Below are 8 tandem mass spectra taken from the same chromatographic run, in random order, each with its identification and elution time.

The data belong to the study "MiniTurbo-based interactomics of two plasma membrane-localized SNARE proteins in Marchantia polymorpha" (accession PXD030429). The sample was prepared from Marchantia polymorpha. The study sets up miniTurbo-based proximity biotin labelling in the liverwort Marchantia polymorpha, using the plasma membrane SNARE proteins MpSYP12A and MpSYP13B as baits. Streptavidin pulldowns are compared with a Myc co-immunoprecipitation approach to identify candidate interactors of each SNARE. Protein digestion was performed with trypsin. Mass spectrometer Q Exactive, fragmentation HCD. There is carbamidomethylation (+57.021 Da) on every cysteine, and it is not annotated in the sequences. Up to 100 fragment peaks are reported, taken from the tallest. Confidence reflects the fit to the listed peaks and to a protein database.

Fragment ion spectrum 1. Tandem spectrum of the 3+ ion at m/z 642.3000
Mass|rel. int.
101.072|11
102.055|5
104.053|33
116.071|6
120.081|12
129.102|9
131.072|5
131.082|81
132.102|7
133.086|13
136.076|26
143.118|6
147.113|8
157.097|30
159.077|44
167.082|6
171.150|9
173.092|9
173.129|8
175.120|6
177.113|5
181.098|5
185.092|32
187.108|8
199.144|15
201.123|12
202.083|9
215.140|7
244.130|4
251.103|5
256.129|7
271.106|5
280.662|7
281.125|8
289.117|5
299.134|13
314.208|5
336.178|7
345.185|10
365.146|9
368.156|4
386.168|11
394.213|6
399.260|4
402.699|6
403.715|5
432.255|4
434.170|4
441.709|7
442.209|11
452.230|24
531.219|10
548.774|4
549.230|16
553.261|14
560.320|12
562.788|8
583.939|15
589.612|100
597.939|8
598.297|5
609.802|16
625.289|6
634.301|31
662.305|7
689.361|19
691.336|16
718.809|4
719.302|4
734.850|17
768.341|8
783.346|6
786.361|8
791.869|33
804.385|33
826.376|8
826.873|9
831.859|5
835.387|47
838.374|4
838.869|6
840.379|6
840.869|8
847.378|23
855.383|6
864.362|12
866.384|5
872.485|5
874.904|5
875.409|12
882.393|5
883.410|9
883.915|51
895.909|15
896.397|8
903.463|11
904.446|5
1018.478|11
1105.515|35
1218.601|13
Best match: SAPSNSYISDVDEQREK (0.99)
Peaks accounted for: imm(Q) 101.072, imm(E) 102.055, y1-18 129.102, a2 131.082, imm(Y) 136.076, y1 147.113, internal PS-28 157.097, b2 159.077, internal PS-18 167.082, internal IS-28 173.129, internal PS 185.092, internal IS 201.123, internal SN 202.083, internal SY 251.103, b3 256.129, internal SNS-18 271.106, y4(2+) 280.662, internal PSN-18 281.125, internal SNS 289.117, internal PSN 299.134, y5-18(2+) 336.178, y5(2+) 345.185, internal NSY 365.146, internal PSNS 386.168, y6(2+) 402.699, y3 432.255, y7(2+) 452.230, internal PSNSY 549.230, y9(2+) 553.261, y4 560.320, y15(3+) 589.612, y10(2+) 609.802, y5 689.361, y11(2+) 691.336, y12(2+) 734.850, y13(2+) 791.869, y6 804.385, y14-18(2+) 826.376, y14-17(2+) 826.873, y14(2+) 835.387, y15-18(2+) 874.904, y15-17(2+) 875.409, y15(2+) 883.915, y7 903.463, y8 1018.478, y9 1105.515, y10 1218.601
Eluted at 92.9 min

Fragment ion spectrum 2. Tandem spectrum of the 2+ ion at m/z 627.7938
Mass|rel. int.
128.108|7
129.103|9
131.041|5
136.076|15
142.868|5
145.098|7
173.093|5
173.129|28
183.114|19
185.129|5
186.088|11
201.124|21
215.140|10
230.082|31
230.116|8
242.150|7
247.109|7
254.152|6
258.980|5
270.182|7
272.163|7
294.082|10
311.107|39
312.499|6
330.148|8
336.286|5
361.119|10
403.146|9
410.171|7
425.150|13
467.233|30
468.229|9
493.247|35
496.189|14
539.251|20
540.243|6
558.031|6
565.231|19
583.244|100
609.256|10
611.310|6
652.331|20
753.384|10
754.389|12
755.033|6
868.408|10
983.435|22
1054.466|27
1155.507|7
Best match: VTADDTPYSSAK (0.99)
Peaks accounted for: y1-18 129.103, imm(Y) 136.076, a2 173.129, b2-18 183.114, b2 201.124, b3-18 254.152, b3 272.163, internal TADD 403.146, y6 652.331, y7 753.384, y8 868.408, y9 983.435, y10 1054.466, y11 1155.507
Eluted at 27.4 min

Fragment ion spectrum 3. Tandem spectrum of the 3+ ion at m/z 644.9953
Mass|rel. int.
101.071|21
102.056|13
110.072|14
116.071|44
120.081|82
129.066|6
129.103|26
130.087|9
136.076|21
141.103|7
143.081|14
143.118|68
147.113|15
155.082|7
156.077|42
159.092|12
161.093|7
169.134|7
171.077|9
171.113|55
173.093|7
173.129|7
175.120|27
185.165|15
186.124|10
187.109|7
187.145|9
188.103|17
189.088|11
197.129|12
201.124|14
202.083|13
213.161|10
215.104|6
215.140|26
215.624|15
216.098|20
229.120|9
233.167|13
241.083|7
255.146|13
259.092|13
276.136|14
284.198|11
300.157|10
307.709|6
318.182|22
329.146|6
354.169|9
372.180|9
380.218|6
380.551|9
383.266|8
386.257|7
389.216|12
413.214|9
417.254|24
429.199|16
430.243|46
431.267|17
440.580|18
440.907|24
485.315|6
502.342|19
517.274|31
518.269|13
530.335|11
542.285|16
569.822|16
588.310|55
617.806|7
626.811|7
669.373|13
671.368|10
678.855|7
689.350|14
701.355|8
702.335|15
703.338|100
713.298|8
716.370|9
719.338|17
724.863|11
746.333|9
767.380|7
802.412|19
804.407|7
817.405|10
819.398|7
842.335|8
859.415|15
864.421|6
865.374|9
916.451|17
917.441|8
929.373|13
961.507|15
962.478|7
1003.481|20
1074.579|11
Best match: AVEELFQLSNVDASPASR (0.99)
Peaks accounted for: imm(Q) 101.071, imm(E) 102.056, imm(F) 120.081, a2 143.118, b2 171.113, y1 175.120, y4(2+) 215.624, b3 300.157, internal NVD 329.146, internal EEL-18 354.169, internal EEL 372.180, internal LFQ 389.216, y4-17 413.214, b4 429.199, y4 430.243, y5 517.274, b5 542.285, y6 588.310, b6 689.350, y7 703.338, y8 802.412, b7 817.405, y9 916.451, y10 1003.481
Eluted at 97.2 min

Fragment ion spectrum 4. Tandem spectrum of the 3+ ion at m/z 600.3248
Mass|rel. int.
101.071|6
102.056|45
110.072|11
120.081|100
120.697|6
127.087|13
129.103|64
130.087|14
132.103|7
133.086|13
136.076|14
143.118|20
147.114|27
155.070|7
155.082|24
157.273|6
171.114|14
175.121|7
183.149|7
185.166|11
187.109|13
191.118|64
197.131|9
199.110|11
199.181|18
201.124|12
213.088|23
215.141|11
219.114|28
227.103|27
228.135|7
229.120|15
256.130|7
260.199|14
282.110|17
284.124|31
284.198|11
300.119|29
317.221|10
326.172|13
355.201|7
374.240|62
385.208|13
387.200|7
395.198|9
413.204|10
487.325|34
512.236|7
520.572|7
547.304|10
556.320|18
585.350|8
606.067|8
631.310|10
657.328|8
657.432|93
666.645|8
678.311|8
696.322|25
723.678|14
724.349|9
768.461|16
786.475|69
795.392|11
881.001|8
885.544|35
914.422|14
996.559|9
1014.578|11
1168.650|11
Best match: FAPDSIGPEVEGLIGGLK (0.99)
Peaks accounted for: imm(E) 102.056, imm(F) 120.081, internal GP-28 127.087, y1-18 129.103, y1-17 130.087, internal IG-28 143.118, y1 147.114, internal GP 155.082, internal IG 171.114, a2 191.118, internal PE-28 199.110, internal SI 201.124, internal PD 213.088, b2 219.114, internal PE 227.103, internal IGG 228.135, internal EV 229.120, y2 260.199, internal PDS-18 282.110, internal APD 284.124, internal GLI 284.198, internal PDS 300.119, y3 317.221, internal PEV 326.172, internal SIGP 355.201, y4 374.240, internal PDSI 413.204, y5 487.325, internal PEVEG 512.236, y11(2+) 556.320, b6 631.310, y7 657.432, y8-18 768.461, y8 786.475, y9 885.544, b9 914.422, y10-18 996.559, y10 1014.578, y12 1168.650
Eluted at 100.8 min

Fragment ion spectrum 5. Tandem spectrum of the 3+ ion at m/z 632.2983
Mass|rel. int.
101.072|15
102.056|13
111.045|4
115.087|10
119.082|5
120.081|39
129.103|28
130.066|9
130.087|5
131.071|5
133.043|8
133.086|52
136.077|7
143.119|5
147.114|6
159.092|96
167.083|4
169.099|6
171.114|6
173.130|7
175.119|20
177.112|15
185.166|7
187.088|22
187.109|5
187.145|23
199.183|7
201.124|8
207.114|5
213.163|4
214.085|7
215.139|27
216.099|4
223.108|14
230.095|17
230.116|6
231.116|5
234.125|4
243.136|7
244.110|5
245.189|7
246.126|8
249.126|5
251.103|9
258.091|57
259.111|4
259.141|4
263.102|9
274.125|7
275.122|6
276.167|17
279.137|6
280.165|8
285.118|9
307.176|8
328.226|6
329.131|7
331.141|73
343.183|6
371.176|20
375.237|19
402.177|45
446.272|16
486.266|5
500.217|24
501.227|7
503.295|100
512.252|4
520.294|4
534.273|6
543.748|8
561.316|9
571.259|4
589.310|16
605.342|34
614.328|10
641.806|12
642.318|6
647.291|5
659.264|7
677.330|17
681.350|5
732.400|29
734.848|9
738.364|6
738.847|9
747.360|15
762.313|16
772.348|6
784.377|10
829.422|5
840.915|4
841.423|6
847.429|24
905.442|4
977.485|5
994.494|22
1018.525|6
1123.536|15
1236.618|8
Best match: SGWAPCIEFDTQGAVTR (0.99)
Peaks accounted for: imm(Q) 101.072, imm(E) 102.056, imm(F) 120.081, imm(C(cam)) 133.043, internal AV-28 143.119, imm(W) 159.092, internal AP 169.099, internal AV 171.114, internal VT-28 173.130, y1 175.119, internal VT 201.124, internal IE-28 215.139, internal PC-28 230.095, internal TQ 230.116, internal IE 243.136, internal GW 244.110, internal CI-28 246.126, internal PC 258.091, y2-17 259.141, internal FD 263.102, internal CI 274.125, y2 276.167, y6-18(2+) 307.176, internal APC 329.131, b3 331.141, internal PCI 371.176, y3 375.237, b4 402.177, y4 446.272, y5-17 486.266, internal PCIE 500.217, y5 503.295, y6-17 614.328, internal PCIEF 647.291, b6 659.264, y7 732.400, y13-17(2+) 738.847, y13(2+) 747.360, internal PCIEFD 762.313, b7 772.348, y8-18 829.422, y8 847.429, y9 994.494, y10 1123.536, y11 1236.618
Eluted at 96.6 min

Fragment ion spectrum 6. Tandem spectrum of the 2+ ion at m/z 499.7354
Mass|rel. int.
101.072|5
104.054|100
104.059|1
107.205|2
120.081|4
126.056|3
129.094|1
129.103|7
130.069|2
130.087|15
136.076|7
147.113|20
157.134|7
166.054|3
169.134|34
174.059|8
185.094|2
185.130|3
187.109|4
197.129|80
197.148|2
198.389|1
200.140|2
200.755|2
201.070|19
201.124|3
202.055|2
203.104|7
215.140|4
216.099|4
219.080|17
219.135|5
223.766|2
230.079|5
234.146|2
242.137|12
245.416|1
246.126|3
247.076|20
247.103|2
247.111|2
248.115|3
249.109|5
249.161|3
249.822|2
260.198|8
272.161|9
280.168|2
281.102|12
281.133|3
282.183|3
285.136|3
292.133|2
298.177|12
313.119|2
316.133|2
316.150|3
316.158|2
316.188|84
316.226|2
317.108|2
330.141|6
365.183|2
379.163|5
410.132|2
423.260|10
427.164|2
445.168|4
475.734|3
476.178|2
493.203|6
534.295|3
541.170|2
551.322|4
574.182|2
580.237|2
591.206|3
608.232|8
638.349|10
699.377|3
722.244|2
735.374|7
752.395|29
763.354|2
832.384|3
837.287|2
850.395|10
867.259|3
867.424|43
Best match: MDNSQYIK (0.99)
Peaks accounted for: imm(Q) 101.072, imm(M) 104.054, y1-18 129.103, y1-17 130.087, imm(Y) 136.076, y1 147.113, a2 219.080, b2 247.076, y2 260.198, internal DNS 317.108, internal NSQ 330.141, internal SQY 379.163, y3 423.260, internal DNSQ 445.168, internal NSQY 493.203, y4-17 534.295, y4 551.322, y5 638.349, b6-17 722.244, y6-17 735.374, y6 752.395, y7-17 850.395, y7 867.424
Eluted at 27.1 min

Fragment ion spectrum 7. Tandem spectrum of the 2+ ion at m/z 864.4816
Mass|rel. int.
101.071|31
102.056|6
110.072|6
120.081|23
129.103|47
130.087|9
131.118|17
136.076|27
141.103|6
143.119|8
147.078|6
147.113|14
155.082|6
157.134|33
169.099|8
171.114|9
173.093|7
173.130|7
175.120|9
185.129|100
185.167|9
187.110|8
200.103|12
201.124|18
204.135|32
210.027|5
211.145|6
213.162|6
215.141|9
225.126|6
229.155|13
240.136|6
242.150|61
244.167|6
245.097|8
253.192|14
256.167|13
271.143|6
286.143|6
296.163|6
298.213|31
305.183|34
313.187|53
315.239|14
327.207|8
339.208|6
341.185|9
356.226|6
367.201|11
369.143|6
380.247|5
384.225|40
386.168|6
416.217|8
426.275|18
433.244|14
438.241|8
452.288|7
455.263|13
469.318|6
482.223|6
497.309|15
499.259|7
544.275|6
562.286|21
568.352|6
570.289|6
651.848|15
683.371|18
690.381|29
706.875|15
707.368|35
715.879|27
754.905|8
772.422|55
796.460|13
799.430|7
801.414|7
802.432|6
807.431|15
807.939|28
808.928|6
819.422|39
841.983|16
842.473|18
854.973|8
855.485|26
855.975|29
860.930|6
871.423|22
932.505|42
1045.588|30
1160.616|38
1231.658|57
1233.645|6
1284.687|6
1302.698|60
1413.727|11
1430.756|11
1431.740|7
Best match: IALQAADLLEKEQTGK (0.99)
Peaks accounted for: imm(Q) 101.071, imm(E) 102.056, y1-18 129.103, y1-17 130.087, y1 147.113, a2 157.134, b2 185.129, y2-17 187.110, internal QA 200.103, y2 204.135, internal LQ 242.150, internal QAA 271.143, b3 298.213, y3 305.183, internal ALQ 313.187, internal ALQA 384.225, internal QAAD 386.168, y4-17 416.217, b4 426.275, y4 433.244, a5 469.318, b5 497.309, y5-18 544.275, y5 562.286, b6 568.352, y12(2+) 651.848, b7 683.371, y6 690.381, y13-18(2+) 706.875, y13-17(2+) 707.368, y13(2+) 715.879, y14(2+) 772.422, b8 796.460, y15-17(2+) 799.430, y7-18 801.414, y15(2+) 807.939, y7 819.422, parent-18(2+) 855.485, parent-17(2+) 855.975, y8 932.505, y9 1045.588, y10 1160.616, y11 1231.658, y12-18 1284.687, y12 1302.698, y13-17 1413.727, y13 1430.756
Eluted at 98.4 min

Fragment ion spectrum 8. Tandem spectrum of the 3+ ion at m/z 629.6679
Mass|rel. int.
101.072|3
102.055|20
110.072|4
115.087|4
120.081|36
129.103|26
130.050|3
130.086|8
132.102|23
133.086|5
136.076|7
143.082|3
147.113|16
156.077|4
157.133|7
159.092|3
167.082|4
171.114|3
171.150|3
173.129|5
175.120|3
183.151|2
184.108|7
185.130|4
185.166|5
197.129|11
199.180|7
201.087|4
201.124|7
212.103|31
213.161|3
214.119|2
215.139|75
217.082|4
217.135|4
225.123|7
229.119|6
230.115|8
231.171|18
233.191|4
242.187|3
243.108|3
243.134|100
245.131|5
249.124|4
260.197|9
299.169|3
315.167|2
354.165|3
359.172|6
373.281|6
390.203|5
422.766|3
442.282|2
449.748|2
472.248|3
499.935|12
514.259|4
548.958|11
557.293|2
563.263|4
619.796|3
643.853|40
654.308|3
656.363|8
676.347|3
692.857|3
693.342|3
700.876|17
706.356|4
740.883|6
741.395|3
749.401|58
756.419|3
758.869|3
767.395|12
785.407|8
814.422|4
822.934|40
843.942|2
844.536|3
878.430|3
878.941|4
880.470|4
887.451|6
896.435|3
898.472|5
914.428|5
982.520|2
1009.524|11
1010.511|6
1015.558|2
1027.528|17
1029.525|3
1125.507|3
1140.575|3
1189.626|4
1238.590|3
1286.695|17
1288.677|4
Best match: IEFPNPSEESRLDILK (0.99)
Peaks accounted for: imm(E) 102.055, imm(F) 120.081, y1-18 129.103, y1-17 130.086, y1 147.113, internal PN-28 184.108, internal LD-28 201.124, internal PN 212.103, a2 215.139, internal SE 217.082, internal FP-28 217.135, b2-18 225.123, internal LD 229.119, y2-18 242.187, b2 243.134, internal FP 245.131, y2 260.197, internal FPN 359.172, y3 373.281, b3 390.203, y7(2+) 422.766, y13(3+) 499.935, y14(3+) 548.958, y11(2+) 643.853, y12(2+) 700.876, y13-17(2+) 740.883, y13(2+) 749.401, y14-17(2+) 814.422, y14(2+) 822.934, y15-17(2+) 878.941, y15(2+) 887.451, b8 914.428, y11 1286.695
Eluted at 99.7 min